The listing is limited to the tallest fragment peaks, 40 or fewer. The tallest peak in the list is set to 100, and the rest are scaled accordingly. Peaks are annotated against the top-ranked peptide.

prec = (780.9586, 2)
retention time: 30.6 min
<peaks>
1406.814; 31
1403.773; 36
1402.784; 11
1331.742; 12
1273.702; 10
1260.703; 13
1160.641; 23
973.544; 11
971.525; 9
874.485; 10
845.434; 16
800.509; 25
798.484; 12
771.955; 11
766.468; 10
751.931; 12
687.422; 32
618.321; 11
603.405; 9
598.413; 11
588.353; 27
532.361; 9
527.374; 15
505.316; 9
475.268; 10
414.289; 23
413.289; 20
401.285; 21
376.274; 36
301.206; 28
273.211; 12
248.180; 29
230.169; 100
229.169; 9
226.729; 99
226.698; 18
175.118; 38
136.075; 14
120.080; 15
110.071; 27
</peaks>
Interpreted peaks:
m/z 230.17: cleaved tag
m/z 175.12: y1+
m/z 687.42: b5+
m/z 301.21: b1+
m/z 588.35: b4+
m/z 800.51: b6+
m/z 1160.64: b10+
m/z 401.29: y3+
m/z 1260.70: y12+
m/z 273.21: a1+
m/z 771.96: precursor-H2O++
m/z 973.54: y9+
m/z 475.27: b3+
m/z 874.49: y8+
m/z 1273.70: b11+
Match: (tmt)-ASSIVISGTDIIR [99%]
Molecular formula: C65[13C]4H122N17[15N]O22 | Bonds covered: 8 of 12 | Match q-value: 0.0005

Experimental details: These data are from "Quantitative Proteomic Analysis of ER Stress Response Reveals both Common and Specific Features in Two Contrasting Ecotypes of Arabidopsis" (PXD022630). Derived from Arabidopsis thaliana. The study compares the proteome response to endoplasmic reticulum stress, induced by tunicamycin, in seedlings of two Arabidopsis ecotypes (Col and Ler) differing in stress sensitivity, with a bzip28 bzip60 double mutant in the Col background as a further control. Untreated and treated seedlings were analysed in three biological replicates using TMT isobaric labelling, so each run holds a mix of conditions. The sample: material: whole seedlings. Proteolysis was carried out with trypsin. MS2 spectra: HCD, acquired on Q Exactive.